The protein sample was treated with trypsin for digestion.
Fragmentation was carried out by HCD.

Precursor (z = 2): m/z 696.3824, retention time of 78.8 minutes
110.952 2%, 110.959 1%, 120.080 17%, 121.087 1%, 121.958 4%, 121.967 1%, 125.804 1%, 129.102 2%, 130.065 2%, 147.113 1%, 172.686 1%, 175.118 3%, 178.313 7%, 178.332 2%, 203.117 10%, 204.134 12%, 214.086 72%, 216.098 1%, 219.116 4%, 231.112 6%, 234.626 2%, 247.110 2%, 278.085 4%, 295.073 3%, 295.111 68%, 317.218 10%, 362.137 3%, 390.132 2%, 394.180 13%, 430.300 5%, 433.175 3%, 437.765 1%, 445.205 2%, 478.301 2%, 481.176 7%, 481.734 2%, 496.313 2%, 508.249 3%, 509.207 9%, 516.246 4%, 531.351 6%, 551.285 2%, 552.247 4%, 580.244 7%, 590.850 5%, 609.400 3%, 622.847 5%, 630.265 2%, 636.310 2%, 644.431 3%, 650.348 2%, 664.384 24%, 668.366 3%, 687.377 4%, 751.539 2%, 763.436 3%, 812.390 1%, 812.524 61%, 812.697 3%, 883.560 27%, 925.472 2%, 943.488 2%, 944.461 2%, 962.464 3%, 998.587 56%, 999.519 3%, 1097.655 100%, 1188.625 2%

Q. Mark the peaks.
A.
ion	m/z
y1	147.113
y2	204.134
y3	317.218
y4	430.300
y5	531.351
y6	644.431
y8	812.524
y9	883.560
y10	998.587
y11	1097.655
y12 2+	622.847
b2	295.111
b3	394.180
b4	509.207
b5	580.244
b9	962.464
b11	1188.625
y1-H2O	129.102
y12-CH4SO 2+	590.850
b2-CH4SO	231.112
b4-CH4SO	445.205
b5-CH4SO	516.246
b9-H2O	944.461
a5	552.247
precursor-CH4SO 2+	664.384
precursor-H2O 2+	687.377
internal M(+15.99)V-CO	219.116
internal M(+15.99)V	247.110
internal M(+15.99)VD	362.137
internal M(+15.99)VDA	433.175
internal PALTI	496.313
internal PALTII	609.400
F immonium	120.080

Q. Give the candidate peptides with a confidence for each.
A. FM(+15.99)VDAPALTIIGK - almost certain